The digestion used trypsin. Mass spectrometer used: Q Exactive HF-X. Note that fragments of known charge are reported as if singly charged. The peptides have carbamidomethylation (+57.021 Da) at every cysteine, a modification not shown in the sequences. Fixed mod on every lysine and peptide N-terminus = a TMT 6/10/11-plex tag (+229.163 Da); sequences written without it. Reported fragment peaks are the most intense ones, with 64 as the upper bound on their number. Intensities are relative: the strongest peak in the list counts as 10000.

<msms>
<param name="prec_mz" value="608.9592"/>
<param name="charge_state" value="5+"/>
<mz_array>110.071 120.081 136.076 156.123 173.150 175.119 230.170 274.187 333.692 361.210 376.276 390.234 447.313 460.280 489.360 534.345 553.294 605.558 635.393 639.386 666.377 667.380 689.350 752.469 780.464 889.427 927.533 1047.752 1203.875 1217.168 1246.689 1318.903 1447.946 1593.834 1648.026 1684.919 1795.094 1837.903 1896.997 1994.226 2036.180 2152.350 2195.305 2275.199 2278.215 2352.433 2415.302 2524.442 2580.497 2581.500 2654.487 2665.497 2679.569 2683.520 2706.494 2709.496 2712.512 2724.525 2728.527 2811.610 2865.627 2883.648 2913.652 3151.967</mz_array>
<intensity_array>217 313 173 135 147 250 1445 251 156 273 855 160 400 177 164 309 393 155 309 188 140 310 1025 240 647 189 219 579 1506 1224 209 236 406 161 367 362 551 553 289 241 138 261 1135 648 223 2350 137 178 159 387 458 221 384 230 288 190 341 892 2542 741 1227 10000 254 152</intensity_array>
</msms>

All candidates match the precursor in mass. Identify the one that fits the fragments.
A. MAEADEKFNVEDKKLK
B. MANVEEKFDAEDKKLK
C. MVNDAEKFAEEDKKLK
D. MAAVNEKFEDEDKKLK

Candidate C, MVNDAEKFAEEDKKLK.

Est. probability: 0.99
Fragment assignments:
mz,ion
376.276,y1 +K
489.360,y2 +L
1203.875,y4 +KK
1318.903,y5 +D
1447.946,y6 +E
1648.026,y8 +AE
1795.094,y9 +F
2152.350,y10 +K
2352.433,y12 +AE
2581.500,y14 +ND
361.210,b1 +M
460.280,b2 +V
689.350,b4 +ND
889.427,b6 +AE
1246.689,b7 +K
1593.834,b10 +FAE
1837.903,b12 +ED
2665.497,b15 +KKL
605.558,precursor-NH3^5+
120.081,imm. F
230.170,cleaved tag